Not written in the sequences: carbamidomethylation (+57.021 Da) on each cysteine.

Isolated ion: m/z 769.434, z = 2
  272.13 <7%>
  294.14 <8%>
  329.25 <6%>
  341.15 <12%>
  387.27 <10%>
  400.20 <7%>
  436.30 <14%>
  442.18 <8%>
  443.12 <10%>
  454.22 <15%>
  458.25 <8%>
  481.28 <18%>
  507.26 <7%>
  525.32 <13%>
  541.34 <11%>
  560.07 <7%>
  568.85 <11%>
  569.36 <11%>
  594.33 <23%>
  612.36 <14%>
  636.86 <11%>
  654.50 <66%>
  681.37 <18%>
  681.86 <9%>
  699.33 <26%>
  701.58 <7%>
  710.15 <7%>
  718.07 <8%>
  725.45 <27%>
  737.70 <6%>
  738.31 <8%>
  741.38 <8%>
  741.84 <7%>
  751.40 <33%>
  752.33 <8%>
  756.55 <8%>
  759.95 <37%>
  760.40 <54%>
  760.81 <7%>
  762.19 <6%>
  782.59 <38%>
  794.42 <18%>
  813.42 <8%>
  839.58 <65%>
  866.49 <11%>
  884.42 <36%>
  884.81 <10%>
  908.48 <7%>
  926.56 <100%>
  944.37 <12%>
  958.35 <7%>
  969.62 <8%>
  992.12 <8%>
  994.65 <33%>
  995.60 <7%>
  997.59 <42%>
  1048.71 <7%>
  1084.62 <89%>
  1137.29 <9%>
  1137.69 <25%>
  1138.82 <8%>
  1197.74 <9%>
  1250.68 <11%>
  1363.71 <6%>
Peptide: PTAALSASGGAPVAVLR - 0.99
PTMs: none
Elemental formula: C67H116N20O21
Calculated mass: 1536.8624 Da
Protein's organism: Prymnesium parvum
Precursor neutral mass: 1536.853 Da
Residues whose order the peaks leave open: P1-A4, P12-V13
Fragment matches: 341.15 -> b(4), 387.27 -> y(3), 436.30 -> b(5)-H2O, 454.22 -> b(5), 458.25 -> y(4), 541.34 -> b(6), 594.33 -> b(7)-H2O, 612.36 -> b(7), 654.50 -> y(6), 681.37 -> b(8)-H2O, 699.33 -> b(8), 725.45 -> y(7), 738.31 -> b(9)-H2O, 756.55 -> b(9), 760.40 -> p-H2O^2+, 782.59 -> y(8), 813.42 -> b(10), 839.58 -> y(9), 866.49 -> b(11)-H2O, 884.42 -> b(11), 908.48 -> y(10)-H2O, 926.56 -> y(10), 997.59 -> y(11), 1084.62 -> y(12), 1197.74 -> y(13), 1250.68 -> b(15), 1363.71 -> b(16)

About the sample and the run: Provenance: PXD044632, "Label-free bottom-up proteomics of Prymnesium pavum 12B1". This one is from Prymnesium parvum. Experimental condition: strain: 12B1; material: lyophilized cell pellet; extract: tryptic peptides (urea/SDS lysate). The protease used was trypsin. Measured on Orbitrap Fusion (CID). Fragment masses are of low resolution, good to about 0.5 m/z.